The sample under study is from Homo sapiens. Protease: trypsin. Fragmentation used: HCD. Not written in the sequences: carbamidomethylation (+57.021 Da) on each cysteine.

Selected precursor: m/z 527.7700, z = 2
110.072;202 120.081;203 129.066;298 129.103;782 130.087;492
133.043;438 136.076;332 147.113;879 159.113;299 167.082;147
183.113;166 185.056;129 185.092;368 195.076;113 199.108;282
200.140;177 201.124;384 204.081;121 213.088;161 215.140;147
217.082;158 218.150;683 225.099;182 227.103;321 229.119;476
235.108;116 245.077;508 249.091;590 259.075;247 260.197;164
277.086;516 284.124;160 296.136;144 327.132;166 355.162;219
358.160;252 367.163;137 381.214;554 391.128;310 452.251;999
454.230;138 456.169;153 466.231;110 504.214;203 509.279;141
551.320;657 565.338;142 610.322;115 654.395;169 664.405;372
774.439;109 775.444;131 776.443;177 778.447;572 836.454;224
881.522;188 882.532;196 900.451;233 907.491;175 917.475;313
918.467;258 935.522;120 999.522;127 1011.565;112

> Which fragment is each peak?
147.113: y1 +K, 218.150: y2 +A, 381.214: y3 +Y, 452.251: y4 +A, 551.320: y5 +V, 664.405: y6 +L, 778.447: y7 +N, 907.491: y8 +E, 277.086: b2 +M[+15.9949]E, 391.128: b3 +N, 504.214: b4 +L, 129.103: y1-H2O, 130.087: y1-NH3, 200.140: y2-H2O, 201.124: y2-NH3, 213.088: b2-CH4SO, 259.075: b2-H2O, 327.132: b3-CH4SO, 610.322: b6-CH4SO, 249.091: a2, 235.108: internal AY, 136.076: imm(Y)

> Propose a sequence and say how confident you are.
{"M[+15.9949]ENLVAYAK": "90%"}

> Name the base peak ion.
m/z 452.251 represents y4, namely the last 4 residues (AYAK), charge 1+.

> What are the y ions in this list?
y1, y2, y3, y4, y5, y6, y7 and y8.

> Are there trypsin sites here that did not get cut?
Count: 0.

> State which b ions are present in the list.
b2, b3 and b4.